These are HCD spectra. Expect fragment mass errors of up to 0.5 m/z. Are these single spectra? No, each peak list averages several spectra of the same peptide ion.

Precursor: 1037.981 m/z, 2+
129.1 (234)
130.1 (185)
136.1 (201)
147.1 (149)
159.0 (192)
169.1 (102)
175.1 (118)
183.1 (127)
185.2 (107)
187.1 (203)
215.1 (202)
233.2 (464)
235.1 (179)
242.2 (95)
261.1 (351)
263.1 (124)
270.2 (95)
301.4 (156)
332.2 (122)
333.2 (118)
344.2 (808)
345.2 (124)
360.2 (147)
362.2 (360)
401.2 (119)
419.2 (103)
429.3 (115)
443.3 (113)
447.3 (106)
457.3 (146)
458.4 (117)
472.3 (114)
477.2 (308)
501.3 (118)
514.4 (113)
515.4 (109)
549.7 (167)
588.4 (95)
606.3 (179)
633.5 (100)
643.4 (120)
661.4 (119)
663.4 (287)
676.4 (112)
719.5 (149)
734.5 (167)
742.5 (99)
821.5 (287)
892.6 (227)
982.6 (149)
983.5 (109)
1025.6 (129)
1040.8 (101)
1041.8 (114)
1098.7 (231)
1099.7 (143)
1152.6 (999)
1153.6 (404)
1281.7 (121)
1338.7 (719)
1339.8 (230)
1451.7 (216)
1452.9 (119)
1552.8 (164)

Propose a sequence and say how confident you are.
DFPYTIGEPYASAWGSWK (0.99)

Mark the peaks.
129.1: y1-H2O | 136.1: Imm-Y | 147.1: y1 | 159.0: Imm-W | 235.1: a2 | 263.1: b2 | 332.2: a3 | 333.2: y2 | 360.2: b3 | 477.2: y4 | 606.3: b5-H2O | 663.4: y5 | 719.5: b6-H2O | 734.5: y6 | 821.5: y7 | 892.6: y8 | 1152.6: y10 | 1153.6: y10 isotope | 1281.7: y11 | 1338.7: y12 | 1339.8: y12 isotope | 1451.7: y13 | 1452.9: y13 isotope | 1552.8: y14